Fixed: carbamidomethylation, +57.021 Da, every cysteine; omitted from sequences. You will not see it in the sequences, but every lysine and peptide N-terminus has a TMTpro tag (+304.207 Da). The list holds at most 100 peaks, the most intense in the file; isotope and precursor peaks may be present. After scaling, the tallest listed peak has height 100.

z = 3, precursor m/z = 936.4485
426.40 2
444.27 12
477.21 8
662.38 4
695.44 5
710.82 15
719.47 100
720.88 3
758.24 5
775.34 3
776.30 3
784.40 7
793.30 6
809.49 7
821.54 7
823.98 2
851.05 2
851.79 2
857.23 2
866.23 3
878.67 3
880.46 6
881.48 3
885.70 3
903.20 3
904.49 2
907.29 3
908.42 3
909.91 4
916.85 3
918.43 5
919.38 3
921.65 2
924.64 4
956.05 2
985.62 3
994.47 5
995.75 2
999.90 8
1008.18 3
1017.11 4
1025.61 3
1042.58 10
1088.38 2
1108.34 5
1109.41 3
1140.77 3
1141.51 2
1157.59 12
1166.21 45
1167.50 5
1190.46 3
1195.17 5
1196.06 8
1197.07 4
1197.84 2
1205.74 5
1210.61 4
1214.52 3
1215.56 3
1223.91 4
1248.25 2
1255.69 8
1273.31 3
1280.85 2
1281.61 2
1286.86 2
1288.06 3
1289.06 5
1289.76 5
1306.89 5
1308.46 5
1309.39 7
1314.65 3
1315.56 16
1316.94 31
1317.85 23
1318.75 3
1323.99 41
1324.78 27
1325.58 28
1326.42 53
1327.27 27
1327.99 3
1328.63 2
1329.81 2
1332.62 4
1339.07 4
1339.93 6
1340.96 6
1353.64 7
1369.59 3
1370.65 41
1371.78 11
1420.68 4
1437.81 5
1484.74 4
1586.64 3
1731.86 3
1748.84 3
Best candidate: GDFANANNFDNTYGQVSEDLRR
Match probability: 0.99
Modifications: only the fixed ones | Monoisotopic mass: 2806.3231 Da | Intensity explained: 46% | Source protein: Fibrinogen alpha chain (Fga, E9PV24) | Residues: 116-137 | Measured neutral mass: 2806.324 Da | Order not fixed by the main ion series: G1-D2, F3-A4, N8-F9, T12-Y13, G14-V16, S17-D19, L20-R21
Ions assigned: 444.27 (y_3); 775.34 (y_6); 1323.99 (y_11); 662.38 (y_11 2+); 1437.81 (y_12); 719.47 (y_12 2+); 999.90 (y_17 2+); 1166.21 (y_20 2+); 477.21 (b_2); 695.44 (b_4); 809.49 (b_5); 880.46 (b_6); 994.47 (b_7); 1255.69 (b_9); 1370.65 (b_10); 1484.74 (b_11); 1748.84 (b_13); 1316.94 (b_21 2+); 1042.58 (y_9-NH3); 710.82 (y_12-H2O 2+ or y_12-NH3 2+); 881.48 (b_6 iso1); 1371.78 (b_10 iso1)

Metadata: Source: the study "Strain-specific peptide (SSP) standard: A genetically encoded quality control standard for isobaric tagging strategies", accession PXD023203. The sample was taken from Mus musculus. Experimental condition: material: liver; mixed channels: liver from 8 mouse strains (129S1/SvImJ, A/J, C57BL/6J, CAST/EiJ, NOD/ShiLtJ, NZO/HlLtJ, PWK/PhJ, WSB/EiJ). Proteins were proteolysed with trypsin. Setup: Orbitrap Eclipse, CID. MS2 resolution: low (0.5 m/z tolerance).